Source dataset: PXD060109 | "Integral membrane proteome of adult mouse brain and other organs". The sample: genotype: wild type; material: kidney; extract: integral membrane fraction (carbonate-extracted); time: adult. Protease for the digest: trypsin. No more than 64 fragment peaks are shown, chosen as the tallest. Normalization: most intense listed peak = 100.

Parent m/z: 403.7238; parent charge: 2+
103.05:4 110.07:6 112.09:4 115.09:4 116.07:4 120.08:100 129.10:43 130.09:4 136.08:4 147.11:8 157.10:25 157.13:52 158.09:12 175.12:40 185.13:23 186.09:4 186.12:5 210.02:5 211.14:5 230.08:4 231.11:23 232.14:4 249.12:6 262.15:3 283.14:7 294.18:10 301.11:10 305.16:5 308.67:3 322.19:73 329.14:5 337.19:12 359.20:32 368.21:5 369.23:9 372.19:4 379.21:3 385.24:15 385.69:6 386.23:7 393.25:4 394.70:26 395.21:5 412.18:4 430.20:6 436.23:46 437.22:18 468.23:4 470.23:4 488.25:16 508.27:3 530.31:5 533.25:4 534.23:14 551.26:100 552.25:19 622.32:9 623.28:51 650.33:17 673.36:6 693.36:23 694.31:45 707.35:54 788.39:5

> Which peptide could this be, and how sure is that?
IANDVFK
How sure: very strong

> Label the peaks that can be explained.
120.08 = imm. F | 129.10 = y(1)-H2O | 130.09 = y(1)-NH3 | 147.11 = y(1) | 157.13 = a(2) | 185.13 = b(2) | 294.18 = y(2) | 301.11 = internal AND | 329.14 = internal NDV | 393.25 = y(3) | 395.21 = p-NH3²⁺ | 508.27 = y(4) | 622.32 = y(5) | 693.36 = y(6)

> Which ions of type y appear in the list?
y1, y2, y3, y4, y5 and y6.